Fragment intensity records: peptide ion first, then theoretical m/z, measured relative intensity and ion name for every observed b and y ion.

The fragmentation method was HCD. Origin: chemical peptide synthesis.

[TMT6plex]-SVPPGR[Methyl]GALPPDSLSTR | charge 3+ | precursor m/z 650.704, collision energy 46
175.119 : 50% = y(1),
276.167 : 9% = y(2),
317.202 : 76% = b(1),
363.199 : 8% = y(3),
388.201 : 3% = y(7)++,
416.271 : 100% = b(2),
436.727 : 6% = y(8)++,
447.772 : 3% = b(7)++,
476.283 : 5% = y(4),
483.290 : 13% = b(8)++,
513.323 : 5% = b(3),
539.832 : 43% = b(9)++,
563.315 : 91% = y(5),
588.359 : 3% = b(10)++,
667.398 : 11% = b(5),
678.342 : 13% = y(6),
694.398 : 32% = b(12)++,
737.914 : 5% = b(13)++,
767.920 : 5% = y(15)++,
775.394 : 26% = y(7),
872.447 : 44% = y(8),
894.536 : 5% = b(7),
985.531 : 6% = y(9),
1056.568 : 3% = y(10),
1078.657 : 2% = b(9),
1113.590 : 10% = y(11)

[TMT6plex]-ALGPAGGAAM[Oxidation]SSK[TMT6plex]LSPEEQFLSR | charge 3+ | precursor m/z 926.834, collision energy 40
175.119 : 23% = y(1),
262.151 : 9% = y(2),
301.207 : 100% = b(1),
375.235 : 7% = y(3),
414.291 : 46% = b(2),
471.313 : 38% = b(3),
522.303 : 8% = y(4),
568.366 : 5% = b(4),
639.403 : 14% = b(5),
650.362 : 25% = y(5),
696.424 : 12% = b(6),
753.446 : 18% = b(7),
779.405 : 28% = y(6),
781.941 : 6% = y(11)++,
824.483 : 22% = b(8),
825.457 : 26% = y(12)++,
868.973 : 13% = y(13)++,
887.500 : 7% = b(15)++,
895.520 : 22% = b(9),
1005.500 : 37% = y(8),
1092.532 : 38% = y(9),
1205.616 : 29% = y(10)

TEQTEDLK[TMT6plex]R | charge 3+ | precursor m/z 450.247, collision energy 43
175.119 : 100% = y(1),
231.098 : 24% = b(2),
266.692 : 7% = y(2)++,
323.234 : 51% = y(3)++,
359.156 : 2% = b(3),
380.748 : 18% = y(4)++,
445.269 : 9% = y(5)++,
495.793 : 14% = y(6)++,
559.822 : 5% = y(7)++,
645.461 : 5% = y(3),
889.530 : 3% = y(5),
990.578 : 3% = y(6)

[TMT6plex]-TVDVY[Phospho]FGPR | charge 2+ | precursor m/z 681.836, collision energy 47
175.119 : 36% = y(1),
272.172 : 30% = y(2),
329.193 : 20% = y(3),
331.218 : 39% = b(1),
430.286 : 13% = b(2),
476.262 : 11% = y(4),
545.313 : 100% = b(3),
644.382 : 30% = b(4),
719.291 : 3% = y(5),
818.360 : 23% = y(6),
887.411 : 8% = b(5),
933.387 : 4% = y(7),
1032.455 : 2% = y(8)

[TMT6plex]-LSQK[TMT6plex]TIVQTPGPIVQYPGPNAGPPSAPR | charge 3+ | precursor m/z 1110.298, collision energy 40
175.119 : 7% = y(1),
272.172 : 6% = y(2),
343.209 : 4% = y(3),
343.254 : 9% = b(1),
430.286 : 4% = b(2),
458.305 : 6% = b(4)++,
482.254 : 3% = y(10)++,
508.829 : 24% = b(5)++,
527.294 : 4% = y(5),
558.345 : 4% = b(3),
559.291 : 5% = y(12)++,
565.371 : 39% = b(6)++,
614.905 : 32% = b(7)++,
624.346 : 15% = y(6),
678.934 : 48% = b(8)++,
681.368 : 18% = y(7),
729.458 : 30% = b(9)++,
752.405 : 12% = y(8),
806.495 : 19% = b(11)++,
866.448 : 3% = y(9),
911.564 : 5% = b(13)++,
915.603 : 11% = b(4),
961.098 : 2% = b(14)++,
963.501 : 11% = y(10),
1016.650 : 18% = b(5),
1020.522 : 14% = y(11),
1117.575 : 100% = y(12),
1129.734 : 19% = b(6),
1228.803 : 18% = b(7),
1280.638 : 21% = y(13),
1356.861 : 17% = b(8),
1408.697 : 11% = y(14),
1457.909 : 7% = b(9),
1507.765 : 9% = y(15),
1774.923 : 2% = y(18),
1871.976 : 5% = y(19)

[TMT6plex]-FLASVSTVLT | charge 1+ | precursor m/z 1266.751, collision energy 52
377.239 : 100% = b(1),
490.323 : 53% = b(2),
561.360 : 28% = b(3),
648.392 : 13% = b(4)